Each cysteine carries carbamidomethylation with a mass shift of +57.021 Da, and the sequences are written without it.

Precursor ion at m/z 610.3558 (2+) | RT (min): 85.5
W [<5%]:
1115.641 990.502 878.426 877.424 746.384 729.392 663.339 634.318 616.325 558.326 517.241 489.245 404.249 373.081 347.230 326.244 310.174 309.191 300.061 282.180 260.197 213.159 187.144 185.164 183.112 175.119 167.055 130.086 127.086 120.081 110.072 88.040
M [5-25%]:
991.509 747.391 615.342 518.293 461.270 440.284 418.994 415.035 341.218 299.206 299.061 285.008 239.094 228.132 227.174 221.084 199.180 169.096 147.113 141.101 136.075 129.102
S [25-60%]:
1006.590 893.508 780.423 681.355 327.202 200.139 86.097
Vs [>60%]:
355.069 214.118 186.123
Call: NVLLVYGGGSIK
Probability correct: 0.99
PTMs: none | Calculated mass: 1218.6972 Da | Bonds covered: 10 of 11 | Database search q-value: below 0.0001 | Protein: YugK (BATR1942_13525, A0ABM5M0D3) | Protein positions: 32-43 | Species: Bacillus atrophaeus | Observed mass: 1218.697 Da | Order not shown by the fragments: N1-V2
Peak identities: Imm-L/I at 86.097; y1-H2O at 129.102; y1-NH3 at 130.086; Imm-Y at 136.075; y1 at 147.113; VL-CO internal at 185.164; a2 at 186.123; LL-CO internal at 199.180; VL internal at 213.159; b2 at 214.118; LL internal at 227.174; y2 at 260.197; a3 at 299.206; b3-H2O at 309.191; b3-NH3 at 310.174; VLL internal at 326.244; b3 at 327.202; y3 at 347.230; y4 at 404.249; b4 at 440.284; y5 at 461.270; y6 at 518.293; y7-H2O at 663.339; y7 at 681.355; y8 at 780.423; y9 at 893.508; y10 at 1006.590
Likely also present: NILMMGPTGVGK, charge 2, m/z 609.32; its peaks: b2 at 228.132; b3 at 341.218; y6 at 558.326; y7 at 615.342; y8 at 746.384; y9 at 877.424; y10 at 990.502

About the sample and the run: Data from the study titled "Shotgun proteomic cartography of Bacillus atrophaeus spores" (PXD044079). Taxon: Bacillus atrophaeus ATCC 9372. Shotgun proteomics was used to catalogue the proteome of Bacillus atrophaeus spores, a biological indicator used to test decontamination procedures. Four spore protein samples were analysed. Sample conditions: strain: ATCC 9372; material: spores; extract: SDS-PAGE single band, trypsin digest. The protease here was trypsin. Instrument for these spectra: Q Exactive HF.